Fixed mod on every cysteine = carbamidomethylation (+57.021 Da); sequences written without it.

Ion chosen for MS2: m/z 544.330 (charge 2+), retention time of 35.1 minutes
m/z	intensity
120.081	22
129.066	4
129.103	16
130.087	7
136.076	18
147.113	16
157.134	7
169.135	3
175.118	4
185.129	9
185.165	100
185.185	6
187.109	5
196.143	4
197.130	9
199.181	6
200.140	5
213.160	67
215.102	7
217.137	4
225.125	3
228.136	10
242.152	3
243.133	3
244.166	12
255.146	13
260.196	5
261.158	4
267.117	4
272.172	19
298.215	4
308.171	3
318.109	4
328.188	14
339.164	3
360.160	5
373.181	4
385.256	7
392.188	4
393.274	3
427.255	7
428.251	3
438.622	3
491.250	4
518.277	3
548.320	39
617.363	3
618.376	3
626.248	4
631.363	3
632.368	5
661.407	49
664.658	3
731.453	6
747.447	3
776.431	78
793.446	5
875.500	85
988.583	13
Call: VLVDIYIPR (very high)
Modifications: none
Share of listed intensity explained: 69%
Cleavages seen: 8 of 8
Measured neutral mass: 1086.645 Da
Residues whose order the peaks leave open: none
Ions assigned: y1 = 175.118, y2 = 272.172, y3 = 385.256, y4 = 548.320, y5 = 661.407, y6 = 776.431, y7 = 875.500, y8 = 988.583, b2 = 213.160, b4 = 427.255, y2-NH3 = 255.146, a2 = 185.165, internal VD-CO = 187.109, internal VD = 215.102, internal LVD = 328.188, internal VDIY = 491.250, Y immonium = 136.076

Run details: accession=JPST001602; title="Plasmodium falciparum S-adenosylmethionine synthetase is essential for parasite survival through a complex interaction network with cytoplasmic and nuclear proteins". The digestion used trypsin. Fragmentation: HCD.